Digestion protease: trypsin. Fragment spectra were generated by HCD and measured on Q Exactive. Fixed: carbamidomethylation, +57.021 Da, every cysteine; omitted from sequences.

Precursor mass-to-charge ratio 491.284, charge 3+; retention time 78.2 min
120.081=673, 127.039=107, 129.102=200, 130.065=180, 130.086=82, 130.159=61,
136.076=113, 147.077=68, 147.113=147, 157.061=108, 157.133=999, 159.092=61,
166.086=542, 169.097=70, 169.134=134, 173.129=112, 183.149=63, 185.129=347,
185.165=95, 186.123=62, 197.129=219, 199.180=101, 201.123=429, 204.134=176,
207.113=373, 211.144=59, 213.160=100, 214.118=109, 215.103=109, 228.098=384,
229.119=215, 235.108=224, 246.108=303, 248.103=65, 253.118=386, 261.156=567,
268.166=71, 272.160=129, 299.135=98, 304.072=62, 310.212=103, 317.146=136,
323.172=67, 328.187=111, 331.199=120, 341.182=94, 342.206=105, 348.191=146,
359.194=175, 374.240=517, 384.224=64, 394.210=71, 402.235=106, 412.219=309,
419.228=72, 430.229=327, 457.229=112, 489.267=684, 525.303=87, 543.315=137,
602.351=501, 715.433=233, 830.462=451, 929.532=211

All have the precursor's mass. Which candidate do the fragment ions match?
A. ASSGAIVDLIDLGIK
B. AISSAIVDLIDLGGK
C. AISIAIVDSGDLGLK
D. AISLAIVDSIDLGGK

B
Tally of matched b and y ions: 2 for A, 14 for B, 4 for C and 8 for D.

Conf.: 0.99
Interpreted peaks: 129.102: y1-H2O; 130.086: y1-NH3; 147.113: y1; 157.133: a2; 173.129: internal IS-CO; 185.129: b2; 185.165: internal IV-CO; 186.123: y2-H2O; 201.123: internal IS; 204.134: y2; 213.160: internal IV; 215.103: internal VD; 228.098: internal SSA-H2O; 229.119: internal DL; 246.108: internal SSA; 261.156: y3; 272.160: b3; 328.187: internal IVD; 331.199: a4; 341.182: b4-H2O; 359.194: b4; 374.240: y4; 402.235: a5; 412.219: b5-H2O; 430.229: b5; 457.229: internal DLID; 489.267: y5; 525.303: b6-H2O; 543.315: b6; 602.351: y6; 715.433: y7; 830.462: y8; 929.532: y9